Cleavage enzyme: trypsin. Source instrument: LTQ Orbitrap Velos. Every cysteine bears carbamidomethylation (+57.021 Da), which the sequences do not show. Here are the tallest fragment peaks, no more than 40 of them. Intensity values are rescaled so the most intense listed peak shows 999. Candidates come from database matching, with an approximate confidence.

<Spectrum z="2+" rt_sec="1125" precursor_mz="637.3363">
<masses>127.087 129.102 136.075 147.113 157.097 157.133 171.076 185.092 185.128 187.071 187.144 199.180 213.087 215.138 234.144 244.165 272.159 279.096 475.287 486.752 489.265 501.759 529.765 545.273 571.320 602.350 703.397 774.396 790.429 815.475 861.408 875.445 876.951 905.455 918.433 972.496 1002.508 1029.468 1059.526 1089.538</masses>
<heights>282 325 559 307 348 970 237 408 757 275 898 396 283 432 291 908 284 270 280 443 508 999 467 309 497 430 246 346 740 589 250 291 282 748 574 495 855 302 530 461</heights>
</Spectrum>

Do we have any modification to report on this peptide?
Yes. To report: deamidation on N7.

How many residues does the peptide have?
The peptide has 13 residues.

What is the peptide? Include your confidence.
TLSPTGN(deam)ISSAPK, 0.98

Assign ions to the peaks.
y1-H2O+ 129.102, y1+ 147.113, a2+ 187.144, b2+ 215.138, y2+ 244.165, y10++ 486.752, y5+ 489.265, y6+ 602.350, y8+ 774.396, y9+ 875.445, y10+ 972.496, y11+ 1059.526

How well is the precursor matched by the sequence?
The calculated m/z equals 637.3353; accordingly, the error equals +1.5 ppm.